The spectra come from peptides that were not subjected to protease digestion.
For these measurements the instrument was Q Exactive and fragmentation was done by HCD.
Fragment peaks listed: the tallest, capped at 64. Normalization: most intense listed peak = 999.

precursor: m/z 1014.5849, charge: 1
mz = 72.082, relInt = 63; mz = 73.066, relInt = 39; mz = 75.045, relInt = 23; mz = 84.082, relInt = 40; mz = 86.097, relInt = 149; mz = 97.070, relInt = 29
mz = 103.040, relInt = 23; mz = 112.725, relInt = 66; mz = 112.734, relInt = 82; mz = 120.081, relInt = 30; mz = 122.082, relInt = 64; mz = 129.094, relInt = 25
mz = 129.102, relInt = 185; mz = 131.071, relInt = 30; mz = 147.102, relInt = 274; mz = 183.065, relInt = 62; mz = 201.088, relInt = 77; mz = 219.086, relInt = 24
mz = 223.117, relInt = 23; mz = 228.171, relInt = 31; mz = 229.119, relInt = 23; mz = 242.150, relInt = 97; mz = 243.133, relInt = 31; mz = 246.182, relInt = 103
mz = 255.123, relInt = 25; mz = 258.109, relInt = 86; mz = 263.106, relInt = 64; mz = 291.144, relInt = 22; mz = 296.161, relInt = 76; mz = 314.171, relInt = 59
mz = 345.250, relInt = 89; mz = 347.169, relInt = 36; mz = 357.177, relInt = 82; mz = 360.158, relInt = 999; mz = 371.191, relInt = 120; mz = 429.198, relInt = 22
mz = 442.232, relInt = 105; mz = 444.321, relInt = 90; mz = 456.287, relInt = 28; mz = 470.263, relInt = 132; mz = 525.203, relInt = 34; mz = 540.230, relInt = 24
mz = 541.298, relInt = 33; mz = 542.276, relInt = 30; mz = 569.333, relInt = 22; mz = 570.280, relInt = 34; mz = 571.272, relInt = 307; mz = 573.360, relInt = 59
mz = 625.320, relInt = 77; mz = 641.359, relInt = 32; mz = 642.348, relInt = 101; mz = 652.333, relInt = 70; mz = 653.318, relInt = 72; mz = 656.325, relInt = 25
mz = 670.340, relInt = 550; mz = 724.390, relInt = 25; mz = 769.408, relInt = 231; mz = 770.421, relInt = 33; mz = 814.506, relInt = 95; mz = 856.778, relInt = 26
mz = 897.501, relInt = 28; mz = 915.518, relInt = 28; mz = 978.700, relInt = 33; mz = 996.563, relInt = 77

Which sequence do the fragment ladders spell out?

Charge 1+ and m/z 1014.5849 put the neutral mass of the precursor at 1013.578 Da.

y ions: C-terminus first, starting mass water plus a proton (19.018):
y2 246.182: +227.164 = possibly K + V
y3 345.250: +99.068 = V
y4 444.321: +99.071 = V
y5 573.360: +129.039 = E
y7 814.506: +241.146 = possibly L/I + Q
Interval from the last y ion to the full peptide (MH+): 200.08 = possibly A + E, or C + P

Beginning at a proton (1.007), read the b ions from the N-terminus:
b2 201.088: +200.081 = possibly A + E, or C + P
b3 314.171: +113.083 = L/I
b4 442.232: +128.061 = Q
b5 571.272: +129.040 = E
b6 670.340: +99.068 = V
b7 769.408: +99.068 = V
b8 897.501: +128.093 = K
Beyond the last b ion, up to the whole peptide (MH+, less water): 99.07 = V

That gives <200.081>LQEVVKV; these steps do not settle the rest. Leu and Ile weigh the same, so both are written L.

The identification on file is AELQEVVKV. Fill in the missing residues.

200.081 = AE (calculated 200.080)
The peptide's calculated mass is 1013.576 Da.

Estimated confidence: 99%
Explained peaks: immonium V (72.082) | immonium K-NH3 (84.082) | immonium L/I (86.097) | b2 (201.088) | y2-H2O (228.171) | y2 (246.182) | b3 (314.171) | y3 (345.250) | internal QEV (357.177) | internal ELQ (371.191) | b4 (442.232) | y4 (444.321) | internal LQEV (470.263) | b5 (571.272) | y5 (573.360) | a6 (642.348) | b6-H2O (652.333) | b6-NH3 (653.318) | b6 (670.340) | b7 (769.408) | y7 (814.506) | b8 (897.501) | prec-H2O (996.563)